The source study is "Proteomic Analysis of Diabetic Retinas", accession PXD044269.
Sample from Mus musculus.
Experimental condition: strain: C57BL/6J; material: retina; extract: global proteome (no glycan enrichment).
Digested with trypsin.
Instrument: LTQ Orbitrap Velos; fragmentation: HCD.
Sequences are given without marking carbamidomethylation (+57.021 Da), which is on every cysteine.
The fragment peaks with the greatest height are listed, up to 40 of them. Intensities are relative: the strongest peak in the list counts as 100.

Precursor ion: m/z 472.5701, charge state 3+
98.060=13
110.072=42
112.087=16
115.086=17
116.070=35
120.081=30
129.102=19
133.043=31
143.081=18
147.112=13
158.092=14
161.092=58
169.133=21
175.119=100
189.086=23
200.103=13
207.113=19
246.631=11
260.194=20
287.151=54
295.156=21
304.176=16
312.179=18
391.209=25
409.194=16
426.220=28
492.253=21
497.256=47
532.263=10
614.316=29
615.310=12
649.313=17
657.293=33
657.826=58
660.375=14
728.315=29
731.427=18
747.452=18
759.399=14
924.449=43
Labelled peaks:
m/z 175.12: y1
m/z 312.18: y2
m/z 426.22: y3
m/z 497.26: y4
m/z 657.29: y5
m/z 728.32: y6
m/z 924.45: y8
m/z 614.32: y10^2
m/z 657.83: y11^2
m/z 189.09: b2
m/z 492.25: b4
m/z 246.63: b4^2
m/z 295.16: b5^2
m/z 158.09: y1-17
m/z 409.19: y3-17
m/z 532.26: y9-17^2
m/z 649.31: y11-17^2
m/z 161.09: a2
m/z 304.18: FR internal
m/z 391.21: SFR internal
m/z 110.07: imm H
m/z 112.09: imm R-17
m/z 120.08: imm F
m/z 133.04: imm C(cam)
Shortlist:
1) TSFRPVACANHR (99%)
Precursor error: -0.2 ppm; Share of listed intensity explained: 70%; Bonds covered: 10 of 11; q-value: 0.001; From protein: Beta-crystallin A4 (Cryba4, Q9JJV0); Residues: 92-103; Species: Mus musculus; Measured neutral mass: 1414.688 Da; Peptide ends: one end was not made by the enzyme; Order not fixed by the main ion series: F3-R4